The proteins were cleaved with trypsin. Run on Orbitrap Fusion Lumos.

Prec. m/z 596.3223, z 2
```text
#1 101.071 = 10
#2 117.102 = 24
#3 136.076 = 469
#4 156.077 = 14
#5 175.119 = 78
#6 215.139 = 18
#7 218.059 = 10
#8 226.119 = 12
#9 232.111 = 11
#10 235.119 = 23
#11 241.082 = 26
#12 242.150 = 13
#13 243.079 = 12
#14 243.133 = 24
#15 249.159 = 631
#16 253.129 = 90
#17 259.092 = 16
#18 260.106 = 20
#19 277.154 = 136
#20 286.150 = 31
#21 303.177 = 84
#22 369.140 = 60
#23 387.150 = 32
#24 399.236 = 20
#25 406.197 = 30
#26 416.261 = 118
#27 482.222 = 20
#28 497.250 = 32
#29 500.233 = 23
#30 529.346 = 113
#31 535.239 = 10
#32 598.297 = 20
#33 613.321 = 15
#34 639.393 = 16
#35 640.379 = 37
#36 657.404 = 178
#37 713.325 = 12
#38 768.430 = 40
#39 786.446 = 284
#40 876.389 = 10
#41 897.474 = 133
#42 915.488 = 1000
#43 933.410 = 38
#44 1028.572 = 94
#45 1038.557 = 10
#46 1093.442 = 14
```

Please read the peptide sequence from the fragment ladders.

For the precursor at m/z 596.3223 in charge state 2+, the neutral mass is 1190.630 Da.

Start at 19.018 (water plus a proton) and follow the y series from the C-terminus:
y1 175.119: +156.101 = R
y2 303.177: +128.058 = Q
y3 416.261: +113.084 = L/I
y4 529.346: +113.085 = L/I
y5 657.404: +128.058 = Q
y6 786.446: +129.042 = E
y7 915.488: +129.042 = E
y8 1028.572: +113.084 = L/I
Intact peptide (MH+) less the final y ion: 163.07 = Y

From the N-terminus, the b series, with one proton (1.007) as its origin:
b2 277.154: +276.147 = a gap that fits L/I + Y (order open)
b3 406.197: +129.043 = E
b4 535.239: +129.042 = E

Peptide matched to the spectrum: YIEEQLLQR, computed mass 1190.630 Da. The masses do not tell L from I, so that choice is not read from the ladders.

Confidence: 99%
Fragment ions:
915.488	y_7
249.159	a_2
136.076	imm. Y
786.446	y_6
657.404	y_5
277.154	b_2
897.474	y_7-18
416.261	y_3
529.346	y_4
1028.572	y_8
303.177	y_2
175.119	y_1
369.140	EEQ-18 internal
768.430	y_6-18
640.379	y_5-17
387.150	EEQ internal
286.150	y_2-17
406.197	b_3
241.082	EE-18 internal
243.133	IE internal
500.233	IEEQ internal
399.236	y_3-17
215.139	IE-28 internal
259.092	EE internal
242.150	QL internal
101.071	imm. Q
535.239	b_4